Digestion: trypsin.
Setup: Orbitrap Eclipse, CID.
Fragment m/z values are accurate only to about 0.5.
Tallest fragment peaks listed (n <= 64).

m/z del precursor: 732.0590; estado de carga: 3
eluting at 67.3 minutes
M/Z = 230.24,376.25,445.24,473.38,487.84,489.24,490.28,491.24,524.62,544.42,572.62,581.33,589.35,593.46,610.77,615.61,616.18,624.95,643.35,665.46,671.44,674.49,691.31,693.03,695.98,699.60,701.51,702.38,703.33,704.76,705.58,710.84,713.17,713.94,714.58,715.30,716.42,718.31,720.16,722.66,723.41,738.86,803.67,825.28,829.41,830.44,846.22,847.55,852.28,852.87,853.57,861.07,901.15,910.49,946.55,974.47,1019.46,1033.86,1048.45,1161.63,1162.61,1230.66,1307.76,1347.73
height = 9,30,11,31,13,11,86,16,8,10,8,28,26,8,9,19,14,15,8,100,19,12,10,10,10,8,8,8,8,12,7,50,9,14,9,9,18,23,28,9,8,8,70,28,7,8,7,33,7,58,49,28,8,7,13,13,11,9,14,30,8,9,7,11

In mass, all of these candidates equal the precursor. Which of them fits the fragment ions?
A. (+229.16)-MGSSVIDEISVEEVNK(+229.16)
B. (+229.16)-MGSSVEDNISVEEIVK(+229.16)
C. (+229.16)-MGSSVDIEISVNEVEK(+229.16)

(A)
Ion types: b and y; matched: 13 for A, 5 for B and 9 for C.

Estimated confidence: firm
Fragment ions: 376.25 = y1, 490.28 = y2, 589.35 = y3, 718.31 = y4, 847.55 = y5, 946.55 = y6, 695.98 = y10++, 691.31 = b5, 1048.45 = b8, 524.62 = b8++, 1161.63 = b9, 581.33 = b9++, 624.95 = b10++, 1347.73 = b11, 674.49 = b11++, 738.86 = b12++, 803.67 = b13++, 852.87 = b14++, 701.51 = y4-NH3, 829.41 = y5-H2O, 830.44 = y5-NH3, 665.46 = b11-H2O++, 901.15 = b15-H2O++, 491.24 = y2 13C, 1162.61 = b9 13C